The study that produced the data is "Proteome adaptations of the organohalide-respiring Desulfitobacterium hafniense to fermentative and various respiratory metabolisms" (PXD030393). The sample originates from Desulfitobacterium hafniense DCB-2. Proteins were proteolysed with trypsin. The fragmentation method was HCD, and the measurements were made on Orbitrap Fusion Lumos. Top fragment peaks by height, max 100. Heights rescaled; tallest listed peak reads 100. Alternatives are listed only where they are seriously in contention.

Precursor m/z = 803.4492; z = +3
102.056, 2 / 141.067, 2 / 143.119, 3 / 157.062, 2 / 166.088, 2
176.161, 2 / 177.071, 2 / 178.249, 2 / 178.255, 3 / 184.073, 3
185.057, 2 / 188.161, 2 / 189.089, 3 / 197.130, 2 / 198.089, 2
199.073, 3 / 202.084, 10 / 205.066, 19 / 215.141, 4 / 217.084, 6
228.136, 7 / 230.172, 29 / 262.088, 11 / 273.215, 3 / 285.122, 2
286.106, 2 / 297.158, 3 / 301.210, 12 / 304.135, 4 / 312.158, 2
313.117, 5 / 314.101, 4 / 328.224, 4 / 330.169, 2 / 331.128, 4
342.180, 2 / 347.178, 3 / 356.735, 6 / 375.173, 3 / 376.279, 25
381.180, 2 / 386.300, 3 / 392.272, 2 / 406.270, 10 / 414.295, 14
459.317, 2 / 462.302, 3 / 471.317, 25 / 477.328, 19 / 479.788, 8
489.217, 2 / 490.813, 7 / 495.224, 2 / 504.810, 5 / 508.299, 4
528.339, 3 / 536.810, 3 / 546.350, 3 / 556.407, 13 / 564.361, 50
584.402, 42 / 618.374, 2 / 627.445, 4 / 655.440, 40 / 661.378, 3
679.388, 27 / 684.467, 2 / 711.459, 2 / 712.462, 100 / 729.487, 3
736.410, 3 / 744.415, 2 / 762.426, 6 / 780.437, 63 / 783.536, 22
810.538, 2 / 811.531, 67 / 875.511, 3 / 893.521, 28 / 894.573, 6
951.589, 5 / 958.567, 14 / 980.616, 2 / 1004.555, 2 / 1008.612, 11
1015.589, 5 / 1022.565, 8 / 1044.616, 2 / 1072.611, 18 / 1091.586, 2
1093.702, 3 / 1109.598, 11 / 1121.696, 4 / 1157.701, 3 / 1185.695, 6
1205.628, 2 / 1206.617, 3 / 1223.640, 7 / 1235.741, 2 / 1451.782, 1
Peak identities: y1 (376.279), y2 (477.328), y3 (564.361), y4 (679.388), y5 (780.437), y6 (893.521), y7 (1022.565), y8 (1109.598), y9 (1223.640), b1 (301.210), b2 (414.295), b3 (471.317), b4 (584.402), b5 (655.440), b6 (712.462), b7 (811.531), b8 (958.567), b9 (1015.589), b10 (1072.611), b11 (1185.695), y2-H2O (459.317), y3-H2O (546.350), y4-H2O (661.378), y5-H2O (762.426), y6-H2O (875.511), y7-H2O (1004.555), y8-H2O (1091.586), y9-H2O (1205.628), y9-NH3 (1206.617), b8-CH4SO (894.573), b9-CH4SO (951.589), b10-CH4SO (1008.612), b11-CH4SO (1121.696), b12-CH4SO (1235.741), a1 (273.215), a2 (386.300), a4 (556.407), a5 (627.445), a6 (684.467), a7 (783.536), a10 (1044.616), a11 (1157.701), internal M(ox)G-CO (177.071), internal NS-H2O (184.073), internal ST (189.089), internal IT-H2O (197.130), internal SE-H2O (199.073), internal NS (202.084), internal M(ox)G (205.066), internal IT (215.141), internal SE (217.084), internal LN (228.136), internal M(ox)GG (262.088), internal GVM(ox) (304.135), internal SEI-H2O (312.158), internal NSE-H2O (313.117), internal SEI (330.169), internal NSE (331.128), internal GGLN (342.180), internal AGVM(ox) (375.173), imm. E (102.056), tag ion (230.172)
Candidate: (tmt)-ALGLAGVM(ox)GGLNSEITDSTK(tmt)
Reliability: 0.99
Modified residues: a TMT 6/10/11-plex tag on the N-terminus, oxidation on M8 and a TMT 6/10/11-plex tag on K20
Elemental formula: C97[13C]8H180N24[15N]2O35S
Precursor mass error: +9.3 ppm
Intensity explained: 88%
Bond coverage: 19 of 19
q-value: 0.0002
Source protein: Phenylalanine--tRNA ligase beta subunit (pheT, B8G0L9)
Species: Desulfitobacterium hafniense
Observed mass: 2407.326 Da
Residues whose order the peaks leave open: none